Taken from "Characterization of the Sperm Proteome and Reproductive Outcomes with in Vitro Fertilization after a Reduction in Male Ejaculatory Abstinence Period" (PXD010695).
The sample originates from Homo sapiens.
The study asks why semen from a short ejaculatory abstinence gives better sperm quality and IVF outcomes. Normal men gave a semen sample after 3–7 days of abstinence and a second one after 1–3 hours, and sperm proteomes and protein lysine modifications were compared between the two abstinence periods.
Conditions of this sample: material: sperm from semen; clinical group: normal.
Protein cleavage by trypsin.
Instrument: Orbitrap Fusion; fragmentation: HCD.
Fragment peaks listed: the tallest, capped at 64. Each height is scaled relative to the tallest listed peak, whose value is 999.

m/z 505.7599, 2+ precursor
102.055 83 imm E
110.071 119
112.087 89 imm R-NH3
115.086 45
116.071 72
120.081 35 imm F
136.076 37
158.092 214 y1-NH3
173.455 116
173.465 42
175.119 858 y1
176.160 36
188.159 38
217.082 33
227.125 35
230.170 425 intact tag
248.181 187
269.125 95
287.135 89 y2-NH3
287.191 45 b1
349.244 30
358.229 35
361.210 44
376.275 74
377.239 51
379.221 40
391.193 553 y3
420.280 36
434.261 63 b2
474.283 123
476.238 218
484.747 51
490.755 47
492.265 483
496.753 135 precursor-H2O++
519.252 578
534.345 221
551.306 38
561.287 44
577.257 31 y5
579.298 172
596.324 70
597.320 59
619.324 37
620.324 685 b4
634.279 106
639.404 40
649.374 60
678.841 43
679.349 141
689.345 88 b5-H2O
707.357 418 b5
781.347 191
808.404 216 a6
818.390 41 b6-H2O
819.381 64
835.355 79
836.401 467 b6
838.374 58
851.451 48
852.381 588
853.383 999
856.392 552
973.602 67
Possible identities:
1) [TMT6plex]-GFADSER, probability 0.90
Modified residues: a TMT 6/10/11-plex tag on the N-terminus; Error: +2.1 ppm; Intensity explained: 42%; Protein match: Formin-binding protein 1-like (FNBP1L, Q5T0N5); Residues: 232-238; Organism: Homo sapiens; Residues the ladder does not order: A3-D4